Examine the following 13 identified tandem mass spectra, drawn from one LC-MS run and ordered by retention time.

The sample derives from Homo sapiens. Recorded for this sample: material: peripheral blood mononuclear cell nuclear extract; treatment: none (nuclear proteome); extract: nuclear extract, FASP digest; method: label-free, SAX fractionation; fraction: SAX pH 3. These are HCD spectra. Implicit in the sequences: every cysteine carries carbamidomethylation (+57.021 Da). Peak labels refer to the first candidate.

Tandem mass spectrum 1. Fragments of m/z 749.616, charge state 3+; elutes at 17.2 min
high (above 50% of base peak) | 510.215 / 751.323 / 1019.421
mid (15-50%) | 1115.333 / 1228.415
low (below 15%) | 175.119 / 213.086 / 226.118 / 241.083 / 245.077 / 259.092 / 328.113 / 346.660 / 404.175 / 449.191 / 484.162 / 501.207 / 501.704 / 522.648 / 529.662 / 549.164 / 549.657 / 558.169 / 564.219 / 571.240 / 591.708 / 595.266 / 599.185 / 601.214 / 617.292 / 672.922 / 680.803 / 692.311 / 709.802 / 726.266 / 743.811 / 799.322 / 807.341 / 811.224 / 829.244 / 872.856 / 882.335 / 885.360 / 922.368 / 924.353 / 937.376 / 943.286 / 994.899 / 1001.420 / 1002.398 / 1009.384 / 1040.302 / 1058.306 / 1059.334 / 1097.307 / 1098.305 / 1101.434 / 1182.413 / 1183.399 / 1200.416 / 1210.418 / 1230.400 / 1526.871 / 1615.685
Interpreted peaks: 175.119 is y1 +R, 449.191 is y3 +NC, 564.219 is y4 +D, 692.311 is y5 +K, 346.660 is y5++, 807.341 is y6 +D, 404.175 is y6++, 922.368 is y7 +D, 1019.421 is y8 +P, 510.215 is y8++, 595.266 is y10++ +GI, 709.802 is y12++ +ND, 882.335 is y15++ +DDD, 484.162 is b4, 599.185 is b5 +D, 829.244 is b7 +DD, 943.286 is b8 +N, 1058.306 is b9 +D, 529.662 is b9++, 1115.333 is b10 +G, 558.169 is b10++, 1228.415 is b11 +I, 1001.420 is y8-H2O, 1002.398 is y8-NH3, 501.207 is y8-H2O++, 501.704 is y8-NH3++, 811.224 is b7-H2O, 1040.302 is b9-H2O, 1098.305 is b10-NH3, 549.164 is b10-H2O++, 549.657 is b10-NH3++, 1210.418 is b11-H2O, 1200.416 is a11, 213.086 is internal-PD, 328.113 is internal-PDD
Ranking: {"ACDHDDDNDGIPDDKDNCR": "99%"}
Modifications: only the fixed ones; Backbone bonds with an ion: 13 of 18; Organism: Homo sapiens; Neutral mass: 2245.826 Da

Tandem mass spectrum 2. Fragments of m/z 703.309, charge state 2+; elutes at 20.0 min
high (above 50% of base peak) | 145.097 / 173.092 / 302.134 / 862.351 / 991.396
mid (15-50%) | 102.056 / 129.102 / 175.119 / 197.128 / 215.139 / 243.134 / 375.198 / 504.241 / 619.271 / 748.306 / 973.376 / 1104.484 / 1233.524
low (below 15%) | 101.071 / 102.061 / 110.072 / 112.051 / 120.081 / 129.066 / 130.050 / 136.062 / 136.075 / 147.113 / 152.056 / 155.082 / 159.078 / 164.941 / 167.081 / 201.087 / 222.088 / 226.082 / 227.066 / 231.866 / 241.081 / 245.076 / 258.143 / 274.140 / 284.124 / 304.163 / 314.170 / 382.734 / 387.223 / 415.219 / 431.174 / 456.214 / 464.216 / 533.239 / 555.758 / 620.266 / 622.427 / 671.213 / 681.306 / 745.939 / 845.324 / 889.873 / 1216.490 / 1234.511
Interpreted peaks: 175.119 is y1 +R, 304.163 is y2 +E, 375.198 is y3 +A, 504.241 is y4 +E, 619.271 is y5 +D, 748.306 is y6 +E, 862.351 is y7 +N, 991.396 is y8 +E, 1104.484 is y9 +I, 1233.524 is y10 +E, 173.092 is b2 +TA, 302.134 is b3 +E, 415.219 is b4 +I, 845.324 is y7-NH3, 1216.490 is y10-NH3, 155.082 is b2-H2O, 284.124 is b3-H2O, 145.097 is a2, 274.140 is a3, 387.223 is a4, 201.087 is internal-AE, 215.139 is internal-EI-CO, 227.066 is internal-ED-H2O, 243.134 is internal-EI, 245.076 is internal-ED, 314.170 is internal-AEI, 102.056 is imm E
Ranking: {"TAEIENEDEAER": "99%"}
Modifications: none; Backbone bonds with an ion: 10 of 11; Organism: Homo sapiens; Neutral mass: 1404.603 Da

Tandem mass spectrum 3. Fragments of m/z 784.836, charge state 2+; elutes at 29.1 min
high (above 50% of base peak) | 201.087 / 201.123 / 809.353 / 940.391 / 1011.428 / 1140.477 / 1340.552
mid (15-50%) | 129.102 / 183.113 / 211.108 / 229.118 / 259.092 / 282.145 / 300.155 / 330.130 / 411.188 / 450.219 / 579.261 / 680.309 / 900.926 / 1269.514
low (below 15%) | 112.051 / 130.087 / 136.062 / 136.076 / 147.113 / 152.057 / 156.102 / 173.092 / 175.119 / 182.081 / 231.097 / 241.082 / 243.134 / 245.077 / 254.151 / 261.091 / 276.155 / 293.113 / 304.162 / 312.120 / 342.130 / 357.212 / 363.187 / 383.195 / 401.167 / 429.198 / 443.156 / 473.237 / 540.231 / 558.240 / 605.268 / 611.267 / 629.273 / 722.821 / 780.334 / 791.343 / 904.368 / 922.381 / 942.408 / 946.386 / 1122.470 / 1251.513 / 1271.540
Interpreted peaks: 147.113 is y1 +K, 276.155 is y2 +E, 363.187 is y3 +S, 450.219 is y4 +S, 579.261 is y5 +E, 680.309 is y6 +T, 809.353 is y7 +E, 940.391 is y8 +M, 1011.428 is y9 +A, 1140.477 is y10 +E, 1269.514 is y11 +E, 1340.552 is y12 +A, 229.118 is b2 +EV, 300.155 is b3 +A, 429.198 is b4 +E, 558.240 is b5 +E, 629.273 is b6 +A, 129.102 is y1-H2O, 130.087 is y1-NH3, 791.343 is y7-H2O, 922.381 is y8-H2O, 1122.470 is y10-H2O, 1251.513 is y11-H2O, 211.108 is b2-H2O, 282.145 is b3-H2O, 411.188 is b4-H2O, 540.231 is b5-H2O, 611.267 is b6-H2O, 201.123 is a2, 173.092 is internal-AE-CO, 201.087 is internal-AE, 231.097 is internal-ET, 241.082 is internal-EE-H2O, 259.092 is internal-EE, 261.091 is internal-ME, 312.120 is internal-AEE-H2O, 330.130 is internal-AEE, 401.167 is internal-AEEA
Ranking: {"EVAEEAMETESSEK": "99%"}
Modifications: none; Backbone bonds with an ion: 12 of 13; Organism: Homo sapiens; Neutral mass: 1567.657 Da

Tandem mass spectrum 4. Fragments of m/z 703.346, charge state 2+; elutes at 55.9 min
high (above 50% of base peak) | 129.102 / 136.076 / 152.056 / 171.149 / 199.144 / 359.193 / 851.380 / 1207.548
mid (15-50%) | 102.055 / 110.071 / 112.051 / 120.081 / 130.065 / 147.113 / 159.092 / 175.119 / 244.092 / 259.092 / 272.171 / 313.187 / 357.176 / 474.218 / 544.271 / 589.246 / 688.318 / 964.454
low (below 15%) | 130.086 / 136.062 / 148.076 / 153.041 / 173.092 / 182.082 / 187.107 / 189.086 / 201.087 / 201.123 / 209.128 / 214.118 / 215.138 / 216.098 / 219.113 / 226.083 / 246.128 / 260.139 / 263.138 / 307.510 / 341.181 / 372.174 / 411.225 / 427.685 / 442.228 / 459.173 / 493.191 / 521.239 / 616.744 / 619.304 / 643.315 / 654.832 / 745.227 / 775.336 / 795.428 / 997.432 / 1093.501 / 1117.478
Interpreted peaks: 147.113 is y1 +K, 359.193 is y3 +PD, 474.218 is y4 +D, 589.246 is y5 +D, 688.318 is y6 +V, 851.380 is y7 +Y, 964.454 is y8 +L, 1093.501 is y9 +E, 1207.548 is y10 +N, 199.144 is b2 +VV, 313.187 is b3 +N, 442.228 is b4 +E, 129.102 is y1-H2O, 130.086 is y1-NH3, 341.181 is y3-H2O, 171.149 is a2, 214.118 is internal-VN, 216.098 is internal-NE-CO, 226.083 is internal-NE-H2O, 244.092 is internal-NE, 263.138 is internal-YV, 357.176 is internal-NEL, 493.191 is internal-YVDD, 102.055 is imm E, 136.076 is imm Y
Ranking: {"VVNELYVDDPDK": "99%"}
Modifications: none; Backbone bonds with an ion: 9 of 11; Organism: Homo sapiens; Neutral mass: 1404.677 Da

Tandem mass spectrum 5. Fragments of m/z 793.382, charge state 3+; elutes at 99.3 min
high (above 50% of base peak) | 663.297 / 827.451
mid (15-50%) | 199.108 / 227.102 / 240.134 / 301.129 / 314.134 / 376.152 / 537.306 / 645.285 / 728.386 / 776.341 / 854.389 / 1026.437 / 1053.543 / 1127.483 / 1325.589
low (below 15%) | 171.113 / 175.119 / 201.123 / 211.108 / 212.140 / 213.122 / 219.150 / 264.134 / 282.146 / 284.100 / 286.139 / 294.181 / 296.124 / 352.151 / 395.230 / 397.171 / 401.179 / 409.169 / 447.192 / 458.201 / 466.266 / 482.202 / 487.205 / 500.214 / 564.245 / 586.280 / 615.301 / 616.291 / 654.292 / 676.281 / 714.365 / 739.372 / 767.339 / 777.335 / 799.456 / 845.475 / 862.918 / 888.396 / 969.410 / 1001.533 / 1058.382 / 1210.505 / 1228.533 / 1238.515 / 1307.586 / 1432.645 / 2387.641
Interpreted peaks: 294.181 is y2 +FK, 395.230 is y3 +T, 466.266 is y4 +A, 537.306 is y5 +A, 739.372 is y7 +SD, 854.389 is y8 +D, 969.410 is y9 +D, 1026.437 is y10 +G, 1127.483 is y11 +T, 564.245 is y11++, 1228.533 is y12 +T, 1325.589 is y13 +P, 663.297 is y13++, 776.341 is y15++ +PE, 615.301 is b5, 728.386 is b6 +L, 827.451 is b7 +V, 1053.543 is b9 +PE, 1210.505 is y12-H2O, 1307.586 is y13-H2O, 654.292 is y13-H2O++, 767.339 is y15-H2O++, 799.456 is a7, 171.113 is internal-PT-CO, 199.108 is internal-PT, 227.102 is internal-PE, 487.205 is internal-LEED
Ranking: {"KLEEDLVPEPTTGDDSDAATFK": "99%"}
Modifications: none; Backbone bonds with an ion: 14 of 21; Organism: Homo sapiens; Neutral mass: 2377.124 Da

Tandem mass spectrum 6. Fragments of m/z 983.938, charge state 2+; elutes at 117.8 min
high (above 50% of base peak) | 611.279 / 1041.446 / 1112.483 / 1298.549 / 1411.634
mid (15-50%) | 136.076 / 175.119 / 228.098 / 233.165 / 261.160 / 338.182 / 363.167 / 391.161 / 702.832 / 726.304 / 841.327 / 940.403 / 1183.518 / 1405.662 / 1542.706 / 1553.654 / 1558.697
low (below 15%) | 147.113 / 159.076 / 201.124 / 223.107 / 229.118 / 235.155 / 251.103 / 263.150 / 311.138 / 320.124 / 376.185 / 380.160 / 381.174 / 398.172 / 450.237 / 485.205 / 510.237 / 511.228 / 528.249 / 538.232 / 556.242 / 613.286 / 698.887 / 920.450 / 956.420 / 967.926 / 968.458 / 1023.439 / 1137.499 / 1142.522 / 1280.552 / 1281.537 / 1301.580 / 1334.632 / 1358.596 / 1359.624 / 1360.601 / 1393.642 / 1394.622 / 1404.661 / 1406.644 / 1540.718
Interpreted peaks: 175.119 is y1 +R, 338.182 is y2 +Y, 611.279 is y5 +SGE, 726.304 is y6 +D, 841.327 is y7 +D, 940.403 is y8 +V, 1041.446 is y9 +T, 1112.483 is y10 +A, 1183.518 is y11 +A, 1298.549 is y12 +D, 1411.634 is y13 +I, 1558.697 is y14 +F, 159.076 is b2 +AS, 556.242 is b5 +SYF, 1023.439 is y9-H2O, 228.098 is b3-H2O, 391.161 is b4-H2O, 538.232 is b5-H2O, 528.249 is a5, 201.124 is internal-TV, 223.107 is internal-SY-CO, 229.118 is internal-ID, 233.165 is internal-FI-CO, 251.103 is internal-SY, 261.160 is internal-FI, 311.138 is internal-YF, 376.185 is internal-FID, 380.160 is internal-SYF-H2O, 398.172 is internal-SYF, 485.205 is internal-SSYF, 136.076 is imm Y
Ranking: {"ASSYFIDAATVDDSGEYR": "99%"}
Modifications: none; Backbone bonds with an ion: 13 of 17; Organism: Homo sapiens; Neutral mass: 1965.861 Da

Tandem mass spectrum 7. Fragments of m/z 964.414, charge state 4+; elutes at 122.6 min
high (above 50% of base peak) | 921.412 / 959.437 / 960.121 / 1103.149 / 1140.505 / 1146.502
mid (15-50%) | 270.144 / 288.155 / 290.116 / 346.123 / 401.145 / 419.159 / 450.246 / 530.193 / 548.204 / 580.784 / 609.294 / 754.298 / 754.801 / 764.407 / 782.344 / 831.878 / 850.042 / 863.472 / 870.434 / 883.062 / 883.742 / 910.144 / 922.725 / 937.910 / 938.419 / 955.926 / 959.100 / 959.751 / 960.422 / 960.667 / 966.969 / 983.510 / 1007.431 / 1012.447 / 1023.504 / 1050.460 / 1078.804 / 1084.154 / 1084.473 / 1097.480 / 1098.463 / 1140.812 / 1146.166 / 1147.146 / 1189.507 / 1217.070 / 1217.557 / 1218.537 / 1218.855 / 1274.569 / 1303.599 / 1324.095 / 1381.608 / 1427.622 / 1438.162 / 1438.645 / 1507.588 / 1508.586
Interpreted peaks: 450.246 is y4, 764.407 is y7 +NTV, 863.472 is y8 +V, 1023.504 is y9 +C, 580.784 is y10++ +H, 609.294 is y11++ +G, 782.344 is y14++ +CGE, 831.878 is y15++ +V, 937.910 is y17++ +PD, 1274.569 is y22++, 850.042 is y22+++, 1324.095 is y23++ +V, 883.062 is y23+++, 1381.608 is y24++ +D, 921.412 is y24+++, 1438.162 is y25++ +I, 959.100 is y25+++, 1012.447 is y26+++ +C, 1050.460 is y27+++ +N, 1084.154 is y28+++ +T, 1103.149 is y29+++ +G, 1146.166 is y30+++ +E, 290.116 is b3 +MAS, 419.159 is b4 +E, 548.204 is b5 +E, 401.145 is b4-H2O, 530.193 is b5-H2O, 346.123 is internal-SEE, 938.419 is y17++ M+1, 959.437 is y25+++ M+1, 1146.502 is y30+++ M+1
Ranking: {"MASEEGTNCIDVDECLRPDVCGEGHCVNTVGAFR": "99%"}
Modifications: only the fixed ones; Backbone bonds with an ion: 19 of 33; Organism: Homo sapiens; Neutral mass: 3853.627 Da

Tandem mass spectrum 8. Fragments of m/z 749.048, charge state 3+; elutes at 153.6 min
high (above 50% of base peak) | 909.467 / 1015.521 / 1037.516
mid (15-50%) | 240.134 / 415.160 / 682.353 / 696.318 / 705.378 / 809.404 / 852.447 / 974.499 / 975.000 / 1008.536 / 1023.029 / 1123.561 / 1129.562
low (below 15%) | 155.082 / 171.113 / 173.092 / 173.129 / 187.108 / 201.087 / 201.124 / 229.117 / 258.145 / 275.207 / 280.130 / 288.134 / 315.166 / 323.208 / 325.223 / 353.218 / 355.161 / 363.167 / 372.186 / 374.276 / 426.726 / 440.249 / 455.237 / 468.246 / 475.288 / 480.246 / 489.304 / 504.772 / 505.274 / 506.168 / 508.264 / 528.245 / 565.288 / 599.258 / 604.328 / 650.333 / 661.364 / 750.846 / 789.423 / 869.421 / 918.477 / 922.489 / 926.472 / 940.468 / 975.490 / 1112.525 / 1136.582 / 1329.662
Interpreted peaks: 275.207 is y2 +KK, 374.276 is y3 +V, 489.304 is y4 +D, 604.328 is y5 +D, 705.378 is y6 +T, 852.447 is y7 +F, 426.726 is y7++, 909.467 is y8 +G, 455.237 is y8++, 1008.536 is y9 +V, 504.772 is y9++, 1123.561 is y10 +D, 974.499 is y18++, 1023.029 is y19++ +P, 682.353 is y19+++, 201.087 is b2 +EA, 280.130 is b3-H2O, 173.092 is a2, 480.246 is internal-PPGVE, 505.274 is y9++ M+1, 975.000 is y18++ M+1
Ranking: {"EAPPGVETDLIDVGFTDDVKK": "99%"}
Modifications: none; Backbone bonds with an ion: 11 of 20; Organism: Homo sapiens; Neutral mass: 2244.122 Da

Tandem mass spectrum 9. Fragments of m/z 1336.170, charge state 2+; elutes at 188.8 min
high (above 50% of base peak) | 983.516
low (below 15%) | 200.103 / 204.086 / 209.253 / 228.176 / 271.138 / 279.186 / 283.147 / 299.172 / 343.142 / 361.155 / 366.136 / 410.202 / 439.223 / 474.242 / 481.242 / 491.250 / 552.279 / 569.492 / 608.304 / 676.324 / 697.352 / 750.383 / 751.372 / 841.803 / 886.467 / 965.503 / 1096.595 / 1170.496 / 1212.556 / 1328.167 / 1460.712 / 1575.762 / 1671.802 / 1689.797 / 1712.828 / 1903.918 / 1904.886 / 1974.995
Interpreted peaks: 491.250 is y5, 676.324 is y7 +GQ, 886.467 is y9 +PL, 983.516 is y10 +P, 1096.595 is y11 +L, 1689.797 is y16, 1903.918 is y18 +TL, 1974.995 is y19 +A, 200.103 is b2 +QA, 299.172 is b3 +V, 697.352 is b7, 410.202 is b4-NH3, 481.242 is b5-NH3, 552.279 is b6-NH3, 750.383 is b8-H2O, 751.372 is b8-NH3, 965.503 is b10-NH3, 1671.802 is b16-NH3, 271.138 is internal-QAA, 608.304 is internal-PPLGQD
Ranking: {"QAVQAAQATLDDFDTLPPLGQDAASK": "90%"}
Modifications: none; Backbone bonds with an ion: 10 of 25; Organism: Homo sapiens; Neutral mass: 2670.325 Da

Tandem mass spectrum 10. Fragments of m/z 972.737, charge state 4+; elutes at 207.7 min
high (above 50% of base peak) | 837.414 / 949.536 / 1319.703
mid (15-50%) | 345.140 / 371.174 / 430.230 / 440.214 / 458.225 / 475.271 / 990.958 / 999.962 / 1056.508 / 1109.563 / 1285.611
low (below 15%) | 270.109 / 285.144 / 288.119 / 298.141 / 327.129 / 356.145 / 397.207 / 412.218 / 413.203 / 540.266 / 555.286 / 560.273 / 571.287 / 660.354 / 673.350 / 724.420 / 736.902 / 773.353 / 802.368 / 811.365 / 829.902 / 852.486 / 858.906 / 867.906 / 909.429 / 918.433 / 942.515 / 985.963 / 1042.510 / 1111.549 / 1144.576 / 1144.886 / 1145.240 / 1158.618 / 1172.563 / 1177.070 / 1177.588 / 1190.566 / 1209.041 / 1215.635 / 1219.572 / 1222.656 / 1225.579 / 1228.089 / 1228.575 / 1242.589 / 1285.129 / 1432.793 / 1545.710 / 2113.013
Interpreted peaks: 724.420 is y6, 852.486 is y8 +GA, 949.536 is y9 +P, 475.271 is y9++, 1109.563 is y10 +C, 1222.656 is y11 +L, 1319.703 is y12 +P, 660.354 is y12++, 1432.793 is y13 +I, 288.119 is b3 +SEA, 345.140 is b4 +G, 458.225 is b5 +L, 555.286 is b6 +P, 1228.575 is b23++, 1285.129 is b24++ +I, 270.109 is b3-H2O, 327.129 is b4-H2O, 440.214 is b5-H2O, 1219.572 is b23-H2O++, 430.230 is a5, 298.141 is internal-PAE, 371.174 is internal-PLC, 397.207 is internal-PAEV, 560.273 is internal-PAEVY
Ranking: {"SEAGLPAEVYIQDHGDGTHTITYIPLCPGAYTVTIK": "90%"}
Modifications: only the fixed ones; Backbone bonds with an ion: 11 of 35; Organism: Homo sapiens; Neutral mass: 3886.919 Da

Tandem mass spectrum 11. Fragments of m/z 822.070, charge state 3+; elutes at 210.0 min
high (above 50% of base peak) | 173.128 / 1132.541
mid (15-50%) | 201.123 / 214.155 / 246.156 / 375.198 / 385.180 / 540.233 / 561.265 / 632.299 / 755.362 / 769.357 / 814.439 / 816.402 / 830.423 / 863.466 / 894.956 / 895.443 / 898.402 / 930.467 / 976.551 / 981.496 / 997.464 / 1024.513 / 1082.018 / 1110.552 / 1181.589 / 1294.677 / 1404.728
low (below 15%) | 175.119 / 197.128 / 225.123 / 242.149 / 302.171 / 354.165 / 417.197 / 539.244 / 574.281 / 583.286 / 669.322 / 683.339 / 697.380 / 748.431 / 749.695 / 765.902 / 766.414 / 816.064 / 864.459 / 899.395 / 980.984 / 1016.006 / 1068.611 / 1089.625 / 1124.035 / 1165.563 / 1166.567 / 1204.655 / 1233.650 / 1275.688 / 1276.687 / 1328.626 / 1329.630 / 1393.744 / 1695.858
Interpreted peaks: 175.119 is y1 +R, 246.156 is y2 +A, 375.198 is y3 +E, 561.265 is y5 +AD, 632.299 is y6 +A, 769.357 is y7 +H, 385.180 is y7++, 898.402 is y8 +E, 997.464 is y9 +V, 1110.552 is y10 +L, 1181.589 is y11 +A, 1294.677 is y12 +L, 1393.744 is y13 +V, 697.380 is y13++, 765.902 is y14++ +H, 830.423 is y15++ +E, 894.956 is y16++ +E, 930.467 is y17++ +A, 980.984 is y18++ +T, 1024.513 is y19++ +S, 1082.018 is y20++ +D, 1132.541 is y21++ +T, 755.362 is y21+++, 201.123 is b2 +SL, 302.171 is b3 +T, 417.197 is b4 +D, 1695.858 is b16, 1124.035 is y21-NH3++, 173.128 is a2, 816.064 is precursor-H2O+++, 816.402 is precursor-NH3+++
Ranking: {"SLTDSTAEEHVLALVEHAADEAR": "99%"}
Modifications: none; Backbone bonds with an ion: 20 of 22; Organism: Homo sapiens; Neutral mass: 2463.188 Da

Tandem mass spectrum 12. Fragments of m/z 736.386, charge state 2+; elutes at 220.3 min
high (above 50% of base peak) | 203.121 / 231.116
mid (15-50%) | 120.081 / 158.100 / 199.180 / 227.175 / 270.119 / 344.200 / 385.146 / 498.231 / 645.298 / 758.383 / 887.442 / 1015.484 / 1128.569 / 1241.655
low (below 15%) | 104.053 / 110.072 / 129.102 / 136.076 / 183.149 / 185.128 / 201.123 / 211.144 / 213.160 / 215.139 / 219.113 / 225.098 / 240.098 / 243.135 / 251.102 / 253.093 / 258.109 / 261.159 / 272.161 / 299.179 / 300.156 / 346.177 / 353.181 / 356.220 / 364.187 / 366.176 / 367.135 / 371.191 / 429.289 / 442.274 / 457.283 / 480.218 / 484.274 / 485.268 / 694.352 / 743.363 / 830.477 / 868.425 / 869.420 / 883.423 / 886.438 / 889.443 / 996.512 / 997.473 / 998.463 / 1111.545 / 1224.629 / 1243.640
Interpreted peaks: 270.119 is y2 +HN, 385.146 is y3 +D, 498.231 is y4 +L, 645.298 is y5 +F, 758.383 is y6 +L, 886.438 is y7 +Q, 1015.484 is y8 +E, 1128.569 is y9 +L, 1241.655 is y10 +L, 231.116 is b2 +MV, 344.200 is b3 +L, 457.283 is b4 +L, 253.093 is y2-NH3, 367.135 is y3-H2O, 480.218 is y4-H2O, 868.425 is y7-H2O, 869.420 is y7-NH3, 997.473 is y8-H2O, 998.463 is y8-NH3, 1111.545 is y9-NH3, 1224.629 is y10-NH3, 203.121 is a2, 429.289 is a4, 199.180 is internal-LL-CO, 213.160 is internal-VL, 215.139 is internal-LE-CO, 227.175 is internal-LL, 240.098 is internal-EQ-H2O, 243.135 is internal-LE, 258.109 is internal-EQ, 261.159 is internal-LF, 353.181 is internal-LEQ-H2O, 356.220 is internal-LLE, 366.176 is internal-LDH, 371.191 is internal-LEQ, 484.274 is internal-LLEQ, 104.053 is imm M, 110.072 is imm H, 120.081 is imm F
Ranking: {"MVLLEQLFLDHN": "99%"}
Modifications: none; Backbone bonds with an ion: 9 of 11; Organism: Homo sapiens; Neutral mass: 1470.757 Da

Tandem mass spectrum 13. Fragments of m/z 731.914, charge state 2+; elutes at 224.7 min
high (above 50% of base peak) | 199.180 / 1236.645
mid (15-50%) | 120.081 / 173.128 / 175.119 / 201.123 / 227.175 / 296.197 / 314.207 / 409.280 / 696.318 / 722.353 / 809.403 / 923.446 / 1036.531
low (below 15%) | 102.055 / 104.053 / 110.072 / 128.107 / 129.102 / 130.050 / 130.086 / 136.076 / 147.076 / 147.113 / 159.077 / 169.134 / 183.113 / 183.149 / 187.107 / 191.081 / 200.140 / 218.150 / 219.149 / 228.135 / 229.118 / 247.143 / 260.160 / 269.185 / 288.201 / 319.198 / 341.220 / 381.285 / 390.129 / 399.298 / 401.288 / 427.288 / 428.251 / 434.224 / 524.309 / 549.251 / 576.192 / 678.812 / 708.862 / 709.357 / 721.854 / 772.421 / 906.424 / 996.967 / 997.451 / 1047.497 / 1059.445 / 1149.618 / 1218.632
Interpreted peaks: 147.113 is y1 +K, 218.150 is y2 +A, 319.198 is y3 +T, 434.224 is y4 +D, 549.251 is y5 +D, 696.318 is y6 +F, 809.403 is y7 +L, 923.446 is y8 +N, 1036.531 is y9 +L, 1149.618 is y10 +L, 1236.645 is y11 +S, 227.175 is b2 +LI, 314.207 is b3 +S, 427.288 is b4 +L, 129.102 is y1-H2O, 130.086 is y1-NH3, 200.140 is y2-H2O, 201.123 is y2-NH3, 906.424 is y8-NH3, 1218.632 is y11-H2O, 296.197 is b3-H2O, 409.280 is b4-H2O, 199.180 is a2, 399.298 is a4, 228.135 is internal-LN, 341.220 is internal-LLN, 428.251 is internal-SLLN, 120.081 is imm F
Ranking: {"LISLLNLFDDTAK": "99%"}
Modifications: none; Backbone bonds with an ion: 11 of 12; Organism: Homo sapiens; Neutral mass: 1461.813 Da